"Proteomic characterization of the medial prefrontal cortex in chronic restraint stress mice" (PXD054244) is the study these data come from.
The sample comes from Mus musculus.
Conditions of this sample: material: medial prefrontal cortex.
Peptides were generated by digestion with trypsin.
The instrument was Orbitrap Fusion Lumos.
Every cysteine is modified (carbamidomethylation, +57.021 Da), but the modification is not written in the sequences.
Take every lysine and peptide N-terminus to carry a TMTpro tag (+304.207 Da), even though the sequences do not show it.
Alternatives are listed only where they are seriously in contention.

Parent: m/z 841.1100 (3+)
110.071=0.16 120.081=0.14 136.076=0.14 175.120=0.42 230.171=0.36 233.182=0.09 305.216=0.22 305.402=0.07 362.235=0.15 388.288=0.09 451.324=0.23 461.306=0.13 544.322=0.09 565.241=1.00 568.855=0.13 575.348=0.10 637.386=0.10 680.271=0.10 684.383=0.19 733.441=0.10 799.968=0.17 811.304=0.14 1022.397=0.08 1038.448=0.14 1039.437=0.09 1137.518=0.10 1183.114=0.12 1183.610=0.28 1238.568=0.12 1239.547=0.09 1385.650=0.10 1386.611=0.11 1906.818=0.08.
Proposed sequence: GVNKEFTVNIMDTCER, probability 0.99
Modified residues: only the fixed ones | Calculated monoisotopic mass: 2520.2962 Da | Error: +4.8 ppm | Intensity explained: 59% | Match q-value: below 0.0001
Annotated peaks: 120.081: immonium F, 175.120: y1, 305.216: tag ion, 362.235: b1, 461.306: b2, 565.241: y4, 568.855: b5(2+), 575.348: b3, 680.271: y5, 684.383: b7-NH3(2+), 733.441: b8-H2O(2+), 811.304: y6, 1038.448: y8, 1137.518: y9, 1238.568: y10, 1385.650: y11